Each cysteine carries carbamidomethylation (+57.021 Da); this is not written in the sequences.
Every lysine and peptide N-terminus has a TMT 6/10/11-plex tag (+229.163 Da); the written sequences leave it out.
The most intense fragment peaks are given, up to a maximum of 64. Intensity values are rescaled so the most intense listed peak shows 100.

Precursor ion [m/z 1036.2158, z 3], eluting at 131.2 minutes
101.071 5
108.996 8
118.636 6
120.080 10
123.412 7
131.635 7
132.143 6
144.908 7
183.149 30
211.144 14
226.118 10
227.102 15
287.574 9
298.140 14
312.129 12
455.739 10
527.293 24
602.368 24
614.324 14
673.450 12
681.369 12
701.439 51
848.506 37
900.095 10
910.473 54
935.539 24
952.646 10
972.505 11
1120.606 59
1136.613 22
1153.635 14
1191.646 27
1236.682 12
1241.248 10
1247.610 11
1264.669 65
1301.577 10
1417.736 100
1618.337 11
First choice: GLTTVFSGSGQPISQPEAPLPQASPAPSR
Confidence: good
Other candidates: none close
Mods: only the fixed ones
Precursor error: -1.4 ppm
Explained intensity: 78%
Bonds covered: 12 of 28
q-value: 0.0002
From protein: WH2 domain-containing protein (ESPN, A0ABI7ZD47)
Protein positions: 672-700
Species: Felis catus
Observed mass: 3105.626 Da
Ions assigned: 527.293 is y5; 614.324 is y6 +S; 910.473 is y9 +PQA; 455.739 is y9^2; 1120.606 is y11 +PL; 1191.646 is y12 +A; 1417.736 is y14 +PE; 602.368 is b4; 701.439 is b5 +V; 848.506 is b6 +F; 935.539 is b7 +S; 1136.613 is b10 +GSG; 1264.669 is b11 +Q; 1236.682 is a11; 183.149 is int(PI-28); 211.144 is int(PI); 226.118 is int(QP); 227.102 is int(PE); 298.140 is int(PEA); 101.071 is Q immonium; 120.080 is F immonium

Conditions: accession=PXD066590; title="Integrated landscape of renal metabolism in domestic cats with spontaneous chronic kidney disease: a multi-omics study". Derived from Felis catus. Conditions of this sample: material: kidney cortex. Cleavage enzyme: trypsin. MS used: Orbitrap Fusion Lumos.